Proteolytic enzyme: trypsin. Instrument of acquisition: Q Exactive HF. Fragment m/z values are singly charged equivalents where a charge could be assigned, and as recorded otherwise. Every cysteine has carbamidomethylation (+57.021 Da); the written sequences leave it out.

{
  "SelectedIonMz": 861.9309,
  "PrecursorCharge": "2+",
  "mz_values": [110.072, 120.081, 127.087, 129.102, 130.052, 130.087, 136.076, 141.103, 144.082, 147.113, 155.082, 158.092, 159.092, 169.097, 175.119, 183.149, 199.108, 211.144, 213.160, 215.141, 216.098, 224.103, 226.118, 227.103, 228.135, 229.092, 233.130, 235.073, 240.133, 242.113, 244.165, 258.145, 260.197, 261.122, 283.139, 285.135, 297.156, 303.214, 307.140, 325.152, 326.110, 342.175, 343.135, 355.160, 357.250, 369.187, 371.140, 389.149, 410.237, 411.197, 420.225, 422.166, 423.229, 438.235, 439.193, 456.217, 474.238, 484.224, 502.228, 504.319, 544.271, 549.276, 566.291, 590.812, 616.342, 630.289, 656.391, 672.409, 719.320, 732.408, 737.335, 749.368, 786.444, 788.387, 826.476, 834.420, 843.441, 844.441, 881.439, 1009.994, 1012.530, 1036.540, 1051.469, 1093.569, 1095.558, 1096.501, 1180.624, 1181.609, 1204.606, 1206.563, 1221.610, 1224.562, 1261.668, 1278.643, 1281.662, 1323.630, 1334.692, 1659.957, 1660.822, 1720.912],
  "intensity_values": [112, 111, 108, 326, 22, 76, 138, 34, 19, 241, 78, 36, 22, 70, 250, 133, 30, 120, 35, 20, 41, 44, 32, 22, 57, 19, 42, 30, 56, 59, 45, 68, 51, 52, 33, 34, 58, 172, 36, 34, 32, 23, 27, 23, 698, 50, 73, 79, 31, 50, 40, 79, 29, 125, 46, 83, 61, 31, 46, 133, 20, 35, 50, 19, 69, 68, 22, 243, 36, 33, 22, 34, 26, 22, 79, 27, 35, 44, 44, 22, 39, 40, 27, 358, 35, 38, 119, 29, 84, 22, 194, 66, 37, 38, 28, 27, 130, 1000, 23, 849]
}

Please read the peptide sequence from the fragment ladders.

The 2+ precursor ion, m/z 861.9309, has neutral mass 1721.847 Da.

y ladder from the C-terminus, baseline water + proton = 19.018:
y1 147.113: +128.095 = K
y2 260.197: +113.084 = L/I
y3 357.250: +97.053 = P
y4 504.319: +147.069 = F
y6 672.409: +168.090 = a mass that would fit A + P
y7 786.444: +114.035 = N
y9 1036.540: +250.096 = a mass that would fit S + Y
y10 1093.569: +57.029 = G
y11 1221.610: +128.041 = Q
y12 1334.692: +113.082 = L/I
From the last y ion up to MH+: 388.16 = a gap, not read here

b series from the N-terminal end, starting value H+ (1.007):
b2 155.082: +154.075 = a mass that would fit G + P
b3 242.113: +87.031 = S
b4 389.149: +147.036 = M(+15.99)
b5 502.228: +113.079 = L/I
b6 630.289: +128.061 = Q

Partial sequence: <154.075>SM[Oxidation]LQG<250.096>N<168.090>FPLK. L = Leu or Ile.

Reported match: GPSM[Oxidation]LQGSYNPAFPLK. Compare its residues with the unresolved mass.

154.075 = GP (calculated 154.074)
250.096 = SY (calculated 250.095)
168.090 = PA (calculated 168.090)
Peptide mass: 1721.845 Da (calculated).

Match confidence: 99%
Peak annotations: 147.11 y1; 260.20 y2; 357.25 y3; 504.32 y4; 672.41 y6; 786.44 y7; 1036.54 y9; 1093.57 y10; 1221.61 y11; 1334.69 y12; 155.08 b2; 242.11 b3; 389.15 b4; 502.23 b5; 630.29 b6; 129.10 y1-H2O; 130.09 y1-NH3; 1204.61 y11-NH3; 224.10 b3-H2O; 325.15 b4-CH4SO; 371.14 b4-H2O; 438.24 b5-CH4SO; 484.22 b5-H2O; 566.29 b6-CH4SO; 127.09 a2; 474.24 a5; 283.14 int NPA; 422.17 int GSYN; 120.08 Imm-F; 136.08 Imm-Y